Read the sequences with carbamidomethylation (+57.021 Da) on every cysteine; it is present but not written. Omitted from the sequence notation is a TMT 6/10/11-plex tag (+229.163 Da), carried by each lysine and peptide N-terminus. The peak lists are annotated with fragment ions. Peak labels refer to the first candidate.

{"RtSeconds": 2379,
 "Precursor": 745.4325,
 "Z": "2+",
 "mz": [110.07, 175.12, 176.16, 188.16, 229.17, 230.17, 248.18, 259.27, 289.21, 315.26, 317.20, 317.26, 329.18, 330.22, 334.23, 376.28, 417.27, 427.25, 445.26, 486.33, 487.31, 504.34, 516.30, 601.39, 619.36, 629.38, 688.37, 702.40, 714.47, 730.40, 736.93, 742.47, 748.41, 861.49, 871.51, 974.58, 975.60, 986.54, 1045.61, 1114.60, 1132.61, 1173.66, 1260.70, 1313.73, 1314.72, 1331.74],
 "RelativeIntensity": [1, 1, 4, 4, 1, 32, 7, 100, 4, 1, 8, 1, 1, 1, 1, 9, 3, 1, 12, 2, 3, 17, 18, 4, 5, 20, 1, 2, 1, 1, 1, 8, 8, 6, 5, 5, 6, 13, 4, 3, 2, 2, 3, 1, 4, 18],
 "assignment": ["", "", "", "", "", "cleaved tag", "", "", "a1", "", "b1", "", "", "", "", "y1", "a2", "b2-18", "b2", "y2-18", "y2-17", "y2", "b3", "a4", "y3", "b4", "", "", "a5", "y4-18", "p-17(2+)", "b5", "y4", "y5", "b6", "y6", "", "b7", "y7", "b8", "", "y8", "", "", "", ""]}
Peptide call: SQALIEN[Deamidated]QK (high)
Precursor error: -3.3 ppm; Intensity explained: 55%; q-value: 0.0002; Protein: Spore coat protein W (cotW, Q08310); Protein positions: 61-69; Species: Bacillus subtilis; Observed mass: 1488.850 Da; Stretches of unproven order: none

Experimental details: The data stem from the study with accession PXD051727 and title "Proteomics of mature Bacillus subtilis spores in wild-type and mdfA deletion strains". organism=Bacillus subtilis PY79. Conditions of this sample: strain: PY79; material: mature spores; extract: high pH reversed-phase peptide fraction; fraction: 3. Digestion was done with trypsin. What were the spectra measured on? Orbitrap Fusion.